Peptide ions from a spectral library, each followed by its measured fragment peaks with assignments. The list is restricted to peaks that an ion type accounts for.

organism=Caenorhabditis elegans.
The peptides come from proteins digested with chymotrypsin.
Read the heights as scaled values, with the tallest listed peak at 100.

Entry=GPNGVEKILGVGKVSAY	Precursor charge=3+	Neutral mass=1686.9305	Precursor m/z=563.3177
| mz | Abund % | label |
| --- | --- | --- |
| 155.082 | 36 | b2+ |
| 182.081 | 62 | y1+ |
| 240.134 | 58 | internal VSA-H2O |
| 252.097 | 8 | b3-NH3+ |
| 253.118 | 16 | y2+ |
| 258.145 | 20 | internal VSA |
| 269.125 | 20 | b3+ |
| 270.182 | 16 | internal LGV |
| 271.141 | 15 | internal NGV |
| 285.193 | 26 | internal VGK |
| 286.138 | 7 | internal GVE |
| 326.147 | 13 | b4+ |
| 327.203 | 10 | internal LGVG |
| 342.214 | 20 | internal GVGK |
| 353.218 | 7 | internal EKI-H2O |
| 355.271 | 8 | internal KIL |
| 368.194 | 8 | internal PNGV |
| 371.228 | 15 | internal EKI |
| 384.262 | 10 | internal VGKV |
| 397.220 | 17 | a5+ |
| 400.186 | 12 | internal NGVE |
| 408.189 | 31 | b5-NH3+ |
| 425.215 | 13 | b5+ |
| 536.247 | 7 | b6-H2O+ |
| 554.259 | 15 | b6+ |
| 567.317 | 16 | y5+ |
| 567.846 | 8 | y11++ |
| 606.326 | 9 | y6-H2O+ |
| 624.337 | 83 | y6+ |
| 665.329 | 8 | b7-NH3+ |
| 682.354 | 41 | b7+ |
| 710.415 | 8 | y14++ |
| 723.404 | 14 | y7+ |
| 758.929 | 7 | y15-NH3++ |
| 762.417 | 12 | y8-H2O+ |
| 767.443 | 25 | y15++ |
| 777.426 | 24 | b8-H2O+ |
| 780.427 | 100 | y8+ |
| 795.438 | 53 | b8+ |
| 893.510 | 48 | y9+ |
| 908.521 | 8 | b9+ |
| 965.539 | 9 | b10+ |
| 1006.595 | 20 | y10+ |
| 1263.741 | 9 | y12+ |
| 1533.876 | 10 | y15+ |
Confidence in the match: 0.99

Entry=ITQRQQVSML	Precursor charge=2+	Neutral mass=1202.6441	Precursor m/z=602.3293
| mz | Abund % | label |
| --- | --- | --- |
| 132.102 | 13 | y1+ |
| 187.144 | 25 | a2+ |
| 197.129 | 6 | b2-H2O+ |
| 215.139 | 27 | b2+ |
| 263.143 | 31 | y2+ |
| 325.188 | 4 | b3-H2O+ |
| 350.175 | 4 | y3+ |
| 386.216 | 4 | internal TQR |
| 499.300 | 20 | b4+ |
| 514.274 | 5 | internal TQRQ |
| 541.285 | 7 | internal QRQQ |
| 599.366 | 4 | a5+ |
| 610.331 | 3 | b5-NH3+ |
| 627.359 | 17 | b5+ |
| 727.421 | 30 | a6+ |
| 737.408 | 4 | b6-H2O+ |
| 738.390 | 5 | b6-NH3+ |
| 755.417 | 91 | b6+ |
| 826.491 | 100 | a7+ |
| 836.477 | 3 | b7-H2O+ |
| 837.461 | 3 | b7-NH3+ |
| 854.486 | 43 | b7+ |
| 861.463 | 12 | y7+ |
| 913.522 | 37 | a8+ |
| 923.507 | 55 | b8-H2O+ |
| 941.518 | 73 | b8+ |
| 971.509 | 3 | y8-H2O+ |
| 989.521 | 23 | y8+ |
| 1044.563 | 22 | a9+ |
| 1072.558 | 17 | b9+ |
| 1090.566 | 24 | y9+ |
Confidence in the match: 0.99

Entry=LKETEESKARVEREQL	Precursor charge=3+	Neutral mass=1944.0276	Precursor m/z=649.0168
| mz | Abund % | label |
| --- | --- | --- |
| 225.160 | 2 | b2-NH3+ |
| 231.098 | 1 | internal ET |
| 242.187 | 5 | b2+ |
| 353.220 | 1 | b3-H2O+ |
| 371.230 | 4 | b3+ |
| 545.305 | 2 | y4+ |
| 773.415 | 2 | y6+ |
| 778.905 | 2 | y13-H2O++ |
| 983.527 | 2 | y8-NH3+ |
| 1000.554 | 1 | y8+ |
| 1215.685 | 8 | y10+ |
| 1344.728 | 7 | y11+ |
| 1455.758 | 1 | y12-H2O+ |
| 1473.771 | 8 | y12+ |
| 1557.797 | 4 | y13-NH3+ |
| 1574.818 | 43 | y13+ |
| 1703.859 | 100 | y14+ |
| 1814.937 | 7 | y15-NH3+ |
| 1831.956 | 21 | y15+ |
Confidence in the match: 0.99